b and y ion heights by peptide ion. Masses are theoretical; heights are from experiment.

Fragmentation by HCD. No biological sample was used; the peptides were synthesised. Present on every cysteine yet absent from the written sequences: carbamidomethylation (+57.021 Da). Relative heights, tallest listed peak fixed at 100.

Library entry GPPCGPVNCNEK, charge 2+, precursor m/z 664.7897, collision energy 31
147.113[33] [y1] 155.081[100] [b2]
252.134[11] [b3] 276.155[8] [y2]
382.174[1] [y6 2+] 412.165[5] [b4]
469.186[12] [b5] 539.226[2] [y9 2+]
550.229[9] [y4] 566.239[2] [b6]
587.753[12] [y10 2+] 636.279[22] [y11 2+]
763.340[1] [y6] 779.350[1] [b8]
860.393[11] [y7] 917.415[26] [y8]
939.381[1] [b9] 1053.424[2] [b10]
1077.445[14] [y9] 1174.498[70] [y10]

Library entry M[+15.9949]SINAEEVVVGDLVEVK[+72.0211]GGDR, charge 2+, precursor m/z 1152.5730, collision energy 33
175.119[22] [y1] 235.075[23] [b2]
347.167[7] [y3] 348.159[26] [b3]
404.189[21] [y4] 462.202[12] [b4]
533.239[18] [b5] 604.305[23] [y5]
662.281[5] [b6] 703.373[21] [y6]
791.324[8] [b7] 832.416[18] [y7]
890.392[8] [b8] 931.484[15] [y8]
989.461[3] [b9] 1044.568[47] [y9]
1159.595[14] [y10] 1216.617[100] [y11]
1315.685[75] [y12] 1414.754[73] [y13]
1513.822[29] [y14] 1642.865[21] [y15]
1771.907[15] [y16] 1842.944[7] [y17]
1956.987[7] [y18] 1957.979[8] [b18]

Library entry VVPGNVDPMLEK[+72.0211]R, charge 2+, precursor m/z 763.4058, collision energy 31
175.119[18] [y1] 199.144[5] [b2]
375.235[10] [y2] 467.261[1] [b5]
504.278[6] [y3] 617.362[5] [y4]
713.872[4] [y12 2+] 748.402[4] [y5]
845.455[100] [y6] 960.482[30] [y7]
1059.550[11] [y8] 1173.593[2] [y9]
1230.615[9] [y10]

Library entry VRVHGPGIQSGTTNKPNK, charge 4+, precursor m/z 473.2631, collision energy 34
147.113[17] [y1] 246.656[25] [b4 2+]
256.177[19] [b2] 275.166[17] [b5 2+]
352.204[100] [b7 2+] 358.208[74] [y3]
408.746[38] [b8 2+] 472.775[72] [b9 2+]
486.303[27] [y4] 492.304[31] [b4]
549.326[29] [b5] 703.400[21] [b7]

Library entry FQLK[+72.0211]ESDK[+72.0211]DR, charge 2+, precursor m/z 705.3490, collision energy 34
175.119[33] [y1] 276.134[73] [b2]
290.146[4] [y2] 389.218[12] [b3]
490.262[23] [y3] 511.243[5] [y7 2+]
605.289[9] [y4] 692.321[41] [y5]
821.364[70] [y6] 1021.480[68] [y7]
1134.564[100] [y8] 1262.622[2] [y9]

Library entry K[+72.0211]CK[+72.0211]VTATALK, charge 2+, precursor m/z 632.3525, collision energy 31
147.113[63] [y1] 260.197[16] [y2]
331.234[32] [y3] 361.154[1] [b2]
432.282[25] [y4] 502.758[1] [b8 2+]
561.270[5] [b3] 604.366[100] [y6]
703.435[55] [y7] 903.551[66] [y8]

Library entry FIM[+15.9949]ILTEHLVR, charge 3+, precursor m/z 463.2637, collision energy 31
175.119[99] [y1] 261.160[43] [b2]
262.669[9] [y4 2+] 274.187[30] [y2]
327.190[19] [y5 2+] 377.714[2] [y6 2+]
387.271[39] [y3] 408.195[12] [b3]
434.256[86] [y7 2+] 490.798[10] [y8 2+]
521.279[2] [b4] 564.316[71] [y9 2+]
620.858[6] [y10 2+] 653.373[18] [y5]
754.421[100] [y6] 867.505[58] [y7]
980.589[23] [y8]

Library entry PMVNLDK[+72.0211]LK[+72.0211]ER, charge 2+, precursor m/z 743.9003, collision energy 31
175.119[18] [y1] 229.101[100] [b2]
304.162[10] [y2] 328.169[22] [b3]
442.212[16] [b4] 466.756[1] [y6 2+]
504.278[12] [y3] 523.298[1] [y7 2+]
555.296[6] [b5] 617.362[17] [y4]
629.854[2] [y9 2+] 670.323[5] [b6]
695.374[2] [y10 2+] 817.478[27] [y5]
870.439[2] [b7] 932.505[43] [y6]
983.523[1] [b8] 1045.589[18] [y7]
1159.632[61] [y8] 1258.700[55] [y9]
1312.682[1] [b10] 1389.741[16] [y10]

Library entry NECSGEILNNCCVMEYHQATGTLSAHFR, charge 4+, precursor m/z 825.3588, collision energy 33
175.119[36] [y1] 230.127[4] [y3 2+]
244.093[58] [b2] 309.161[5] [y5 2+]
322.187[18] [y2] 365.703[4] [y6 2+]
404.123[39] [b3] 416.227[3] [y7 2+]
444.738[4] [y8 2+] 459.246[20] [y3]
491.155[8] [b4] 530.283[20] [y4]
548.177[5] [b5] 594.810[4] [y11 2+]
617.315[57] [y5] 663.339[38] [y12 2+]
677.220[46] [b6] 723.321[8] [y18 3+]
730.399[24] [y6] 744.871[34] [y13 2+]
790.304[33] [b7] 799.349[5] [y20 3+]
809.392[24] [y14 2+] 831.447[12] [y7]
874.912[81] [y15 2+] 888.469[57] [y8]
903.388[9] [b8] 924.446[47] [y16 2+]
989.516[73] [y9] 1004.462[77] [y17 2+]
1017.431[10] [b9] 1060.553[100] [y10]
1084.477[52] [y18 2+] 1141.499[37] [y19 2+]
1188.612[70] [y11] 1198.520[46] [y20 2+]
1255.062[25] [y21 2+] 1325.671[49] [y12]
1404.636[5] [y24 2+] 1488.734[19] [y13]
1617.777[8] [y14] 1748.817[13] [y15]

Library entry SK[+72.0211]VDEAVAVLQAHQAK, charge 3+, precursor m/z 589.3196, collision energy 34
147.113[15] [y1] 218.150[9] [y2]
288.155[94] [b2] 316.150[1] [b5 2+]
341.685[1] [y6 2+] 346.208[16] [y3]
351.669[2] [b6 2+] 387.224[19] [b3]
398.227[13] [y7 2+] 401.203[6] [b7 2+]
436.722[4] [b8 2+] 447.761[6] [y8 2+]
483.267[42] [y4] 486.256[5] [b9 2+]
502.251[6] [b4] 532.814[8] [y10 2+]
554.305[42] [y5] 568.333[7] [y11 2+]
631.293[9] [b5] 632.854[6] [y12 2+]
682.363[53] [y6] 690.367[8] [y13 2+]
702.330[34] [b6] 739.902[9] [y14 2+]
795.447[88] [y7] 801.399[16] [b7]
872.436[13] [b8] 894.516[51] [y8]
965.553[100] [y9] 971.504[1] [b9]
1064.621[23] [y10] 1135.658[8] [y11]
1264.701[3] [y12] 1379.728[2] [y13]

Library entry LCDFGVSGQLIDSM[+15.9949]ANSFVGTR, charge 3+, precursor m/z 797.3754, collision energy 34
175.119[100] [y1] 333.188[74] [y3]
432.257[42] [y4] 579.325[22] [y5]
666.357[41] [y6] 780.400[53] [y7]
836.361[28] [b8] 851.437[94] [y8]
998.472[17] [y9] 1001.489[52] [y19 2+]
1085.504[45] [y10] 1200.531[94] [y11]
1313.615[27] [y12]